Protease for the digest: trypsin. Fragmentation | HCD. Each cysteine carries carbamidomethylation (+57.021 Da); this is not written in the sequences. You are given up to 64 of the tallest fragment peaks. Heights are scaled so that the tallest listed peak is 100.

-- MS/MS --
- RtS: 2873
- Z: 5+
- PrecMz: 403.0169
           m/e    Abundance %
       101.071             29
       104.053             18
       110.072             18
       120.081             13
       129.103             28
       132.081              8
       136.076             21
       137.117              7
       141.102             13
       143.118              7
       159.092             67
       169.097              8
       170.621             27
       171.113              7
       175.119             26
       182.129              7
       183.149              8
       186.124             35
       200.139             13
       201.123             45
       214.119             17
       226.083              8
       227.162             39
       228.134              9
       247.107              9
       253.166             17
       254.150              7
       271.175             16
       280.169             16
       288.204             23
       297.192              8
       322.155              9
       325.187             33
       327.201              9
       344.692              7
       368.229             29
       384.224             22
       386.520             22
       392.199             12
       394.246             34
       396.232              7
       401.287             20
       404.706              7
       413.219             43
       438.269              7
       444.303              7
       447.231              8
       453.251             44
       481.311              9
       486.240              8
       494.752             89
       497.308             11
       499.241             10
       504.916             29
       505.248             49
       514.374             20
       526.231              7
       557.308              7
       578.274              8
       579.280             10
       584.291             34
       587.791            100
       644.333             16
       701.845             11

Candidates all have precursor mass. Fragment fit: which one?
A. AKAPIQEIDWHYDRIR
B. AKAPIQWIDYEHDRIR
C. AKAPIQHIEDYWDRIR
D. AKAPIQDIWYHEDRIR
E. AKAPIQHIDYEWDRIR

D

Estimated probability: 0.99
Peak labels:
m/z 101.071: imm Q
m/z 110.072: imm H
m/z 136.076: imm Y
m/z 141.102: internal AP-CO
m/z 159.092: imm W
m/z 169.097: internal AP
m/z 175.119: y1
m/z 182.129: b2-H2O
m/z 200.139: b2
m/z 253.166: b3-H2O
m/z 254.150: b3-NH3
m/z 271.175: b3
m/z 280.169: y4 2+
m/z 288.204: y2
m/z 297.192: internal KAP
m/z 344.692: y5 2+
m/z 368.229: b4
m/z 392.199: y8 3+
m/z 404.706: y6-NH3 2+
m/z 413.219: y6 2+
m/z 444.303: y3
m/z 481.311: b5
m/z 486.240: y7-NH3 2+
m/z 494.752: y7 2+
m/z 579.280: y8-NH3 2+
m/z 587.791: y8 2+
m/z 644.333: y9 2+
m/z 701.845: y10 2+